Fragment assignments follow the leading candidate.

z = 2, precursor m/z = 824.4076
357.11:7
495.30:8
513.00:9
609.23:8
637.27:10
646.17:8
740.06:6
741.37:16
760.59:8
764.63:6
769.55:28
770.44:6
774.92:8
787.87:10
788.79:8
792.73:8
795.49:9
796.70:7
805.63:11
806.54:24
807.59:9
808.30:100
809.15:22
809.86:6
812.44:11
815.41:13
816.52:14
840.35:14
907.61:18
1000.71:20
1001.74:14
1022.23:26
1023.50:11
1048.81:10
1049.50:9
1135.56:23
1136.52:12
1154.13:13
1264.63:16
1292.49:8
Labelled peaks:
mz,ion
808.30,y7+
907.61,y8+ +V
1022.23,y9+ +D
1135.56,y10+ +I
1264.63,y11+ +E
774.92,y14++ +ANV
741.37,b7+
840.35,b8+ +V
495.30,b5-H2O+
609.23,b6-NH3+
812.44,a8+
815.41,prec-H2O++
809.15,y7+ M+1
1136.52,y10+ M+1
Sequence: VANVEIDVPAM(+15.99)M(+15.99)AQK [strong, 90%]
Chemical formula: C69H118N18O24S2; Error: -0.1 ppm; Intensity explained: 51%; Backbone bonds with an ion: 6 of 14; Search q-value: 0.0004; Protein: Dihydrolipoyl dehydrogenase (KP509_33G058700, A0A8T2QQI5); Location: 124-138; Taxon: Ceratopteris richardii; Precursor neutral mass: 1646.801 Da; Residues whose order the peaks leave open: A2-V4, P9-K15

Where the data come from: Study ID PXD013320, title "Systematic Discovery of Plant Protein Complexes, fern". Source species: Ceratopteris richardii. Digested with trypsin. What were the spectra measured on? Orbitrap Fusion. Fragments were measured at unit resolution, so match them within 0.5 m/z.